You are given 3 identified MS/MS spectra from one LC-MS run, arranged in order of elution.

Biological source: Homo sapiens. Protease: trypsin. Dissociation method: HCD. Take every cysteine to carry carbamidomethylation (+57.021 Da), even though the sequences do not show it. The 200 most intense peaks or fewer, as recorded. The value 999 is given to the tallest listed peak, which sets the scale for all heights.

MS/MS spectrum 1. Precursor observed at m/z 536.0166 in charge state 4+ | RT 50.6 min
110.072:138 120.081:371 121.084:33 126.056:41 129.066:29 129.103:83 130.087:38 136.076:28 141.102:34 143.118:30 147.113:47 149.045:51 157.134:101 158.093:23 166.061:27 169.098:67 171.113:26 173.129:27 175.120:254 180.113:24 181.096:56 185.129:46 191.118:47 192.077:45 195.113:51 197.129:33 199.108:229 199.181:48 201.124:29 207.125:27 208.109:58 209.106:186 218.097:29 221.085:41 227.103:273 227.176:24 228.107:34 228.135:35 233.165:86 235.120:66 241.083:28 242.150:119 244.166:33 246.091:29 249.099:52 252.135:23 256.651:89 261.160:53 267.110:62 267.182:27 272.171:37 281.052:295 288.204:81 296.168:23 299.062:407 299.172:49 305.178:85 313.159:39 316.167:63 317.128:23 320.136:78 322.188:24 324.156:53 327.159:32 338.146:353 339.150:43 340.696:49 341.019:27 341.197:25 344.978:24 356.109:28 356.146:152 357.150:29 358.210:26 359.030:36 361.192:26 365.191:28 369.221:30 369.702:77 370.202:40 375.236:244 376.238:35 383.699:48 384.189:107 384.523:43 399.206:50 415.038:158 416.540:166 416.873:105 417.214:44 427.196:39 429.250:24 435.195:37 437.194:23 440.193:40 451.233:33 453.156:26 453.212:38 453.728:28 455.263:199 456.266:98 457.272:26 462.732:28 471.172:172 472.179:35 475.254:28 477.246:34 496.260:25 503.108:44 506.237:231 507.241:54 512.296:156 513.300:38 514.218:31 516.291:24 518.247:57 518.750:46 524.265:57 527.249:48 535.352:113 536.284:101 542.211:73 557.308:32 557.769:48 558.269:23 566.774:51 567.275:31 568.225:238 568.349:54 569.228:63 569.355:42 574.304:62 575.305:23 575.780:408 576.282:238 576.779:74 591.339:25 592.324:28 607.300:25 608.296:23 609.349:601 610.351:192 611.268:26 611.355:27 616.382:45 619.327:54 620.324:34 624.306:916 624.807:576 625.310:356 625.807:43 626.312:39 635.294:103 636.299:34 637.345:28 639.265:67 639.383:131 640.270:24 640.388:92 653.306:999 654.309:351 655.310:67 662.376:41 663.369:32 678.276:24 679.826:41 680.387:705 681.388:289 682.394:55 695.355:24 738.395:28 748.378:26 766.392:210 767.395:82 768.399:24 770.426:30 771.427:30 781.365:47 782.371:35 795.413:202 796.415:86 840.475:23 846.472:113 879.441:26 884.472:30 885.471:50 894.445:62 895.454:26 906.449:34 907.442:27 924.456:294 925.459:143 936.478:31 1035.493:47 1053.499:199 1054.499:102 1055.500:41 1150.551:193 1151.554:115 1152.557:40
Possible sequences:
1. AHQ(deam)PAFLQPPEEDAPHSLR: 0.99
Modifications: deamidation on Q3; Elemental formula: C95H141N27O30; Calculated monoisotopic mass: 2140.0338 Da; Precursor neutral mass: 2140.037 Da
Annotated peaks: 175.120 = y1 +R, 288.204 = y2 +L, 375.236 = y3 +S, 512.296 = y4 +H, 256.651 = y4²⁺, 609.349 = y5 +P, 305.178 = y5²⁺, 680.387 = y6 +A, 340.696 = y6²⁺, 795.413 = y7 +D, 924.456 = y8 +E, 462.732 = y8²⁺, 1053.499 = y9 +E, 527.249 = y9²⁺, 1150.551 = y10 +P, 575.780 = y10²⁺, 384.189 = y10³⁺, 624.306 = y11²⁺ +P, 416.540 = y11³⁺, 209.106 = b2 +AH, 338.146 = b3 +Q(deam), 435.195 = b4 +P, 506.237 = b5 +A, 653.306 = b6 +F, 327.159 = b6²⁺, 766.392 = b7 +L, 383.699 = b7²⁺, 894.445 = b8 +Q, 158.093 = y1-NH3, 358.210 = y3-NH3, 591.339 = y5-H2O, 592.324 = y5-NH3, 662.376 = y6-H2O, 906.449 = y8-H2O, 453.728 = y8-H2O²⁺, 518.247 = y9-H2O²⁺, 566.774 = y10-H2O²⁺, 679.826 = y12-NH3²⁺, 320.136 = b3-H2O, 635.294 = b6-H2O, 748.378 = b7-H2O, 625.310 = a6, 738.395 = a7, 141.102 = internal PA-CO, 169.098 = internal PA, 173.129 = internal SL-CO, 195.113 = internal PP, 199.108 = internal Q(deam)P-CO, 201.124 = internal SL, 207.125 = internal PH-CO, 227.103 = internal Q(deam)P, 233.165 = internal FL-CO, 235.120 = internal PH, 242.150 = internal LQ, 261.160 = internal FL, 267.110 = internal HQ(deam), 316.167 = internal PAF, 324.156 = internal PPE, 356.146 = internal PEE, 429.250 = internal PAFL, 471.172 = internal PEED, 542.211 = internal PEEDA, 557.308 = internal PAFLQ, 568.225 = internal PPEED, 639.265 = internal PPEEDA, 110.072 = immonium H, 120.081 = immonium F, 121.084 = immonium F M+1, 228.107 = internal Q(deam)P M+1, 339.150 = b3 M+1, 341.197 = y6²⁺ M+1, 357.150 = internal PEE M+1, 376.238 = y3 M+1, 384.523 = y10³⁺ M+1, 416.873 = y11³⁺ M+1, 472.179 = internal PEED M+1, 507.241 = b5 M+1, 513.300 = y4 M+1, 518.750 = y9-H2O²⁺ M+1, 567.275 = y10-H2O²⁺ M+1, 569.228 = internal PPEED M+1, 576.282 = y10²⁺ M+1, 576.779 = y10²⁺ M+2, 610.351 = y5 M+1, 611.355 = y5 M+2, 624.807 = y11²⁺ M+1, 626.312 = a6 M+1, 636.299 = b6-H2O M+1, 640.270 = internal PPEEDA M+1, 654.309 = b6 M+1, 655.310 = b6 M+2, 681.388 = y6 M+1, 682.394 = y6 M+2, 767.395 = b7 M+1, 768.399 = b7 M+2, 796.415 = y7 M+1, 895.454 = b8 M+1, 925.459 = y8 M+1, 1054.499 = y9 M+1, 1055.500 = y9 M+2, 1151.554 = y10 M+1, 1152.557 = y10 M+2

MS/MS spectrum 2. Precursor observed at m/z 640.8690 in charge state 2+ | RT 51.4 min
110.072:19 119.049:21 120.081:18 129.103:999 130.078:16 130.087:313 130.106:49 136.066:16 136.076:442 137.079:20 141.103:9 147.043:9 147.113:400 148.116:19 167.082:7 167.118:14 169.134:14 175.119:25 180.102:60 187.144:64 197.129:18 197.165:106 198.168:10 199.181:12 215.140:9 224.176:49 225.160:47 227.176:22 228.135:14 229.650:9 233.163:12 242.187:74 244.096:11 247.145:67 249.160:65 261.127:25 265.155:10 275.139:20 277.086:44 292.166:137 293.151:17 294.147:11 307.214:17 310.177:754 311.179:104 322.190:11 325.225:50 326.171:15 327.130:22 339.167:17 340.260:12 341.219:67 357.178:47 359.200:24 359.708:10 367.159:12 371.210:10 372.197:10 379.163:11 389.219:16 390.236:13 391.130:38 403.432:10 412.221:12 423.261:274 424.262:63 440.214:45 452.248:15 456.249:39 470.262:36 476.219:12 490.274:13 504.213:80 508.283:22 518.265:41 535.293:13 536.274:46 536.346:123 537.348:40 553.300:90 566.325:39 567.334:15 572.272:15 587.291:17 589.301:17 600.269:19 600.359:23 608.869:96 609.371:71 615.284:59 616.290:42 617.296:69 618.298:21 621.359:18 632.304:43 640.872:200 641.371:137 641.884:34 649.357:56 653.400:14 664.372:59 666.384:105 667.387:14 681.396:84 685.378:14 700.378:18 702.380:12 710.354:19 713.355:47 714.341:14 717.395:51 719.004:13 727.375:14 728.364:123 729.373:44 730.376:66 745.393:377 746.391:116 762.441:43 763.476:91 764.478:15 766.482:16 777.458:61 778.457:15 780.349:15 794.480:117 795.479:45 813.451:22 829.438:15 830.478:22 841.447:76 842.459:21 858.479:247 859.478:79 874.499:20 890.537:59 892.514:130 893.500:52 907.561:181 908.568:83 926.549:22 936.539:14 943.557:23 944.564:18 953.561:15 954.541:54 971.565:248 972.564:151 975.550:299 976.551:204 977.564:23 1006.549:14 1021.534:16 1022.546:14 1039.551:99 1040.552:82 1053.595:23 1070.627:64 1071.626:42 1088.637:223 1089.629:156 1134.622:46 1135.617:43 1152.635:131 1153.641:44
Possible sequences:
1. KLM(ox)ENILLYK: 0.99
Modifications: oxidation on M3; Elemental formula: C59H101N13O16S; Calculated monoisotopic mass: 1279.7210 Da; Precursor neutral mass: 1279.723 Da
Annotated peaks: 147.113 = y1 +K, 310.177 = y2 +Y, 423.261 = y3 +L, 536.346 = y4 +L, 763.476 = y6 +NI, 892.514 = y7 +E, 1039.551 = y8 +M(ox), 1152.635 = y9 +L, 242.187 = b2 +KL, 389.219 = b3 +M(ox), 518.265 = b4 +E, 632.304 = b5 +N, 745.393 = b6 +I, 858.479 = b7 +L, 971.565 = b8 +L, 1134.622 = b9 +Y, 129.103 = y1-H2O, 130.087 = y1-NH3, 292.166 = y2-H2O, 293.151 = y2-NH3, 874.499 = y7-H2O, 975.550 = y8-CH4SO, 1021.534 = y8-H2O, 1088.637 = y9-CH4SO, 224.176 = b2-H2O, 225.160 = b2-NH3, 325.225 = b3-CH4SO, 371.210 = b3-H2O, 372.197 = b3-NH3, 615.284 = b5-NH3, 681.396 = b6-CH4SO, 727.375 = b6-H2O, 728.364 = b6-NH3, 794.480 = b7-CH4SO, 841.447 = b7-NH3, 907.561 = b8-CH4SO, 954.541 = b8-NH3, 1070.627 = b9-CH4SO, 490.274 = a4, 717.395 = a6, 830.478 = a7, 608.869 = precursor-CH4SO²⁺, 640.872 = precursor²⁺, 199.181 = internal IL-CO, 227.176 = internal IL, 228.135 = internal NI, 261.127 = internal LM(ox), 277.086 = internal M(ox)E, 339.167 = internal ENI-H2O, 340.260 = internal ILL, 341.219 = internal NIL, 357.178 = internal ENI, 391.130 = internal M(ox)EN, 470.262 = internal ENIL, 504.213 = internal LM(ox)EN, 136.076 = immonium Y, 130.106 = y1-H2O M+1, 137.079 = immonium Y M+1, 148.116 = y1 M+1, 311.179 = y2 M+1, 424.262 = y3 M+1, 537.348 = y4 M+1, 609.371 = precursor-CH4SO²⁺ M+1, 616.290 = b5-NH3 M+1, 641.371 = precursor²⁺ M+1, 729.373 = b6-NH3 M+1, 746.391 = b6 M+1, 764.478 = y6 M+1, 795.479 = b7-CH4SO M+1, 859.478 = b7 M+1, 908.568 = b8-CH4SO M+1, 972.564 = b8 M+1, 976.551 = y8-CH4SO M+1, 1040.552 = y8 M+1, 1071.626 = b9-CH4SO M+1, 1135.617 = b9 M+1, 1153.641 = y9 M+1

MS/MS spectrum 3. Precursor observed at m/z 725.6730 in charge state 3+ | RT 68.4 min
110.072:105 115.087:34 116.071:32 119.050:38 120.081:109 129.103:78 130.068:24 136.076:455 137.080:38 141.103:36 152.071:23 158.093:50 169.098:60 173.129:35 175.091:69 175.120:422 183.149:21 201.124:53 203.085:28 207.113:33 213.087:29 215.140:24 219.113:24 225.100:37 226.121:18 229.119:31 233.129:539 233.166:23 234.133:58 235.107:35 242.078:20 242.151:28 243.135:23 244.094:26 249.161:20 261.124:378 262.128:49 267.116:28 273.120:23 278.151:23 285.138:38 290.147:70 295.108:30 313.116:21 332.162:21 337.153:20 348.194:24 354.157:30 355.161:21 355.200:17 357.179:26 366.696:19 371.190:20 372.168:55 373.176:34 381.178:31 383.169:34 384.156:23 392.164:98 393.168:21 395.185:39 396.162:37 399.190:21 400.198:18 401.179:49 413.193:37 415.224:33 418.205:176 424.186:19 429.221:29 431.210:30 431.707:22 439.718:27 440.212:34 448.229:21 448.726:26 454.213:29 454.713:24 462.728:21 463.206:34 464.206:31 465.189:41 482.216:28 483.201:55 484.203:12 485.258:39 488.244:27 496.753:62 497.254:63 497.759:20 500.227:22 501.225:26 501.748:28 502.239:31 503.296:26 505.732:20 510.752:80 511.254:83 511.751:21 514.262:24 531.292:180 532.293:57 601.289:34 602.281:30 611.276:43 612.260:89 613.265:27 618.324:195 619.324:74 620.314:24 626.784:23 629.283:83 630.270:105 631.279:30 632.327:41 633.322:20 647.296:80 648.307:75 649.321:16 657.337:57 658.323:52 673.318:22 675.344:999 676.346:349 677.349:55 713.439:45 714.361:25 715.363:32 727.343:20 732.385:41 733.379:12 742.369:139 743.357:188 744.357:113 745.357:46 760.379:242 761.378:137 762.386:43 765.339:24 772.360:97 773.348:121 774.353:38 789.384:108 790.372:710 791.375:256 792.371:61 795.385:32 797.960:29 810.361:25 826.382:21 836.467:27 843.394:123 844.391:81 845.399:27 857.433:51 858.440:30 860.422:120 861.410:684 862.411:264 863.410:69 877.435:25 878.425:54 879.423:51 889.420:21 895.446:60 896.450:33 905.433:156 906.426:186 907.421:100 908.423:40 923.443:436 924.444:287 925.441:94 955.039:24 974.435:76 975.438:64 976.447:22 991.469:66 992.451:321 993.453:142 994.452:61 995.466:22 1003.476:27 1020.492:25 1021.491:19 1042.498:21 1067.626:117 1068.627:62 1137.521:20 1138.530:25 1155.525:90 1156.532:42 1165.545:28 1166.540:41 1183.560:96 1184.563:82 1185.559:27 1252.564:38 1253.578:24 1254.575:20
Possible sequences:
1. QFHSFIYPYMAN(deam)GSLQDR: 0.99
Modifications: deamidation on N12; Elemental formula: C99H139N25O29S; Calculated monoisotopic mass: 2173.9891 Da; Precursor neutral mass: 2173.997 Da
Annotated peaks: 175.120 = y1 +R, 290.147 = y2 +D, 418.205 = y3 +Q, 531.292 = y4 +L, 618.324 = y5 +S, 675.344 = y6 +G, 790.372 = y7 +N(deam), 861.410 = y8 +A, 431.210 = y8²⁺, 992.451 = y9 +M, 1252.564 = y11 +PY, 626.784 = y11²⁺, 413.193 = b3 +QFH, 500.227 = b4 +S, 647.296 = b5 +F, 760.379 = b6 +I, 923.443 = b7 +Y, 1020.492 = b8 +P, 510.752 = b8²⁺, 1183.560 = b9 +Y, 158.093 = y1-NH3, 273.120 = y2-NH3, 400.198 = y3-H2O, 401.179 = y3-NH3, 514.262 = y4-NH3, 657.337 = y6-H2O, 658.323 = y6-NH3, 772.360 = y7-H2O, 773.348 = y7-NH3, 843.394 = y8-H2O, 974.435 = y9-H2O, 395.185 = b3-H2O, 482.216 = b4-H2O, 483.201 = b4-NH3, 629.283 = b5-H2O, 630.270 = b5-NH3, 742.369 = b6-H2O, 743.357 = b6-NH3, 905.433 = b7-H2O, 906.426 = b7-NH3, 1003.476 = b8-NH3, 501.748 = b8-H2O²⁺, 502.239 = b8-NH3²⁺, 1165.545 = b9-H2O, 1166.540 = b9-NH3, 732.385 = a6, 895.446 = a7, 173.129 = internal SL-CO, 175.091 = internal MA-CO, 201.124 = internal SL, 203.085 = internal MA, 207.113 = internal SF-CO, 225.100 = internal HS, 233.129 = internal YP-CO, 235.107 = internal SF, 242.151 = internal LQ, 244.094 = internal QD, 261.124 = internal YP, 285.138 = internal FH, 348.194 = internal SFI, 354.157 = internal FHS-H2O, 357.179 = internal LQD, 372.168 = internal FHS, 373.176 = internal N(deam)GSL, 392.164 = internal PYM, 424.186 = internal YPY, 463.206 = internal PYMA, 511.254 = internal SFIY, 110.072 = immonium H, 120.081 = immonium F, 136.076 = immonium Y, 137.080 = immonium Y M+1, 234.133 = internal YP-CO M+1, 262.128 = internal YP M+1, 393.168 = internal PYM M+1, 484.203 = b4-NH3 M+1, 532.293 = y4 M+1, 619.324 = y5 M+1, 631.279 = b5-NH3 M+1, 676.346 = y6 M+1, 677.349 = y6 M+2, 744.357 = b6-NH3 M+1, 745.357 = b6-NH3 M+2, 761.378 = b6 M+1, 762.386 = b6 M+2, 774.353 = y7-NH3 M+1, 791.375 = y7 M+1, 792.371 = y7 M+2, 844.391 = y8-H2O M+1, 845.399 = y8-H2O M+2, 862.411 = y8 M+1, 863.410 = y8 M+2, 896.450 = a7 M+1, 907.421 = b7-NH3 M+1, 908.423 = b7-NH3 M+2, 924.444 = b7 M+1, 925.441 = b7 M+2, 975.438 = y9-H2O M+1, 976.447 = y9-H2O M+2, 993.453 = y9 M+1, 994.452 = y9 M+2, 1021.491 = b8 M+1, 1184.563 = b9 M+1, 1185.559 = b9 M+2, 1253.578 = y11 M+1, 1254.575 = y11 M+2